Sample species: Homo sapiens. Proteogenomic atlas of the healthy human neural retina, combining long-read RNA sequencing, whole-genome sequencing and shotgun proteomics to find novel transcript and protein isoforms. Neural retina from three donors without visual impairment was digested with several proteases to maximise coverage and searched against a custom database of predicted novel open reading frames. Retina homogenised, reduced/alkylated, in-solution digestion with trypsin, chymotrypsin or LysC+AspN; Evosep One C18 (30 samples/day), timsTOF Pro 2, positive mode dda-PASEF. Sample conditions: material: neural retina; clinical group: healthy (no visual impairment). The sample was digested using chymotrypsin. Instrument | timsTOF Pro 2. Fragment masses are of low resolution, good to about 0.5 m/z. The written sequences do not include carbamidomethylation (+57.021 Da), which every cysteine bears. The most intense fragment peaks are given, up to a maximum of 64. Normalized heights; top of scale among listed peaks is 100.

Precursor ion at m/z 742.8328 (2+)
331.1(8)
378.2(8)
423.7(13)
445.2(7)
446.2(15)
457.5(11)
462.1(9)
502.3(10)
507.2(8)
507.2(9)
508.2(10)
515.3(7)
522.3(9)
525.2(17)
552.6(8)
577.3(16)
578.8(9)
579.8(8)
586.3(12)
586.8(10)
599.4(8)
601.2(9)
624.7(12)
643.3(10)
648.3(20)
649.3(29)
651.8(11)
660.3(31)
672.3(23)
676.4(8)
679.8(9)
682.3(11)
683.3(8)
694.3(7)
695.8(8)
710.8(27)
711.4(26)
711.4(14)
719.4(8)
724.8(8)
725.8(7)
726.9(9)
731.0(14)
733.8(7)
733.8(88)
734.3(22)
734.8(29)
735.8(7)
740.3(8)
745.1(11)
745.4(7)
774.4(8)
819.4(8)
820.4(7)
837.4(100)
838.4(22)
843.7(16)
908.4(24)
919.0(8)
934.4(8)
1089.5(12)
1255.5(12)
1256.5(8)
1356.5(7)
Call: KTTDMAPSKETEM(ox) - high, 99%
Precursor error: -1.6 ppm | Intensity explained: 45% | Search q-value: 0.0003 | Protein match: Microtubule-associated protein 4 (MAP4, P27816) | Observed mass: 1483.651 Da | Specificity: one end was not made by the enzyme
Fragment assignments:
331.1(8) <b3>
378.2(8) <y3-18>
423.7(13) <?>
445.2(7) <?>
446.2(15) <b4>
457.5(11) <?>
462.1(9) <?>
502.3(10) <?>
507.2(8) <?>
507.2(9) <y4-18>
508.2(10) <?>
515.3(7) <?>
522.3(9) <?>
525.2(17) <y4>
552.6(8) <?>
577.3(16) <b5>
578.8(9) <?>
579.8(8) <?>
586.3(12) <?>
586.8(10) <?>
599.4(8) <?>
601.2(9) <?>
624.7(12) <?>
643.3(10) <?>
648.3(20) <b6>
649.3(29) <?>
651.8(11) <?>
660.3(31) <b12(2+)>
672.3(23) <?>
676.4(8) <?>
679.8(9) <?>
682.3(11) <?>
683.3(8) <?>
694.3(7) <?>
695.8(8) <?>
710.8(27) <?>
711.4(26) <?>
711.4(14) <?>
719.4(8) <?>
724.8(8) <?>
725.8(7) <?>
726.9(9) <?>
731.0(14) <?>
733.8(7) <?>
733.8(88) <prec-18(2+)>
734.3(22) <?>
734.8(29) <?>
735.8(7) <?>
740.3(8) <y6>
745.1(11) <?>
745.4(7) <b7>
774.4(8) <?>
819.4(8) <y7-18>
820.4(7) <?>
837.4(100) <y7>
838.4(22) <y7+i>
843.7(16) <?>
908.4(24) <y8>
919.0(8) <?>
934.4(8) <?>
1089.5(12) <b10>
1255.5(12) <y11>
1256.5(8) <y11+i>
1356.5(7) <y12>